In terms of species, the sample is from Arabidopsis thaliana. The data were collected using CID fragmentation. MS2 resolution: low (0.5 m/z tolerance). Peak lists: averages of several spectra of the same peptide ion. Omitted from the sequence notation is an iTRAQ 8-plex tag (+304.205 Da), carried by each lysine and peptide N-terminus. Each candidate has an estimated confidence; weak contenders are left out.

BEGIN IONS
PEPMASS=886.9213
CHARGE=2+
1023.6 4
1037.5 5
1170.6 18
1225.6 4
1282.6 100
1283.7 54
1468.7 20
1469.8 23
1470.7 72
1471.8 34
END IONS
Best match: ADGSTFSAEAGGDQR - high, 90%
Molecular formula: C65[13C]7H113N22[15N]O29; Monoisotopic mass: 1771.8280 Da; Matched intensity: 87%; Stretches of unproven order: A1-D2, S4-T5, F6-E9, A10-D13, Q14-R15
Fragment assignments: 1023.6: b8-H2O; 1037.5: y10; 1170.6: b9; 1225.6: y12; 1282.6: y13; 1283.7: y13 13C; 1470.7: b13; 1471.8: b13 13C